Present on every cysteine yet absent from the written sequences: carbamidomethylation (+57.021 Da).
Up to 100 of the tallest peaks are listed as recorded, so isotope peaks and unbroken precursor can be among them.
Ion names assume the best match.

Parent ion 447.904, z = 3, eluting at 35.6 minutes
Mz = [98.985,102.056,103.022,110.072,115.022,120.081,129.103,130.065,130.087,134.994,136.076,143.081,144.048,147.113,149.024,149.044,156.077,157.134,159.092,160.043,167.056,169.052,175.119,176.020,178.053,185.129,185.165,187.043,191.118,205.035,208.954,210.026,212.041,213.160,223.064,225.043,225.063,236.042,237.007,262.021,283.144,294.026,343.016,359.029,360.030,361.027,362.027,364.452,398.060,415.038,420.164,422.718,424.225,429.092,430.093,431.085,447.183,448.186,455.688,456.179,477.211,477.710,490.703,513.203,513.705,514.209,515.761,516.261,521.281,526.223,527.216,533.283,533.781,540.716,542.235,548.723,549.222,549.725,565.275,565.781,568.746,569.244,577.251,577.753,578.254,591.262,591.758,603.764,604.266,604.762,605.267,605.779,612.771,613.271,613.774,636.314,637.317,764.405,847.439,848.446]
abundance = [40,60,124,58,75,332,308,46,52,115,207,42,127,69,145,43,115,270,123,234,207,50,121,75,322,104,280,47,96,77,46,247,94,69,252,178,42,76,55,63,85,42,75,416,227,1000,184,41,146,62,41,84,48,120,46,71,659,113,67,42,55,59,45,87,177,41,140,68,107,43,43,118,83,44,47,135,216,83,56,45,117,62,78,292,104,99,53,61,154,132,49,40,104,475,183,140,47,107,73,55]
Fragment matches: 120.081 is imm F, 175.119 is y1, 185.165 is a2, 213.160 is b2, 521.281 is y4, 565.275 is y9++, 565.781 is y9++ isotope, 636.314 is y5, 637.317 is y5 isotope, 764.405 is y6, 847.439 is y7-CH4SO, 848.446 is y7-CH4SO isotope
Shortlist:
#1 LVAFM[+15.9949]KDFQAR (good)
Elemental formula: C61H96N16O16S | Theoretical neutral mass: 1340.6911 Da | Precursor neutral mass: 1340.690 Da

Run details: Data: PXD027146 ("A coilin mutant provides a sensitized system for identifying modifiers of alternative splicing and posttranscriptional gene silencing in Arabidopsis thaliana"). Sample species: Arabidopsis thaliana. Sample conditions: strain: Col-0; material: seedlings; time: 2 weeks old. Cleavage enzyme: trypsin. The instrument was Q Exactive, and the fragmentation method was HCD.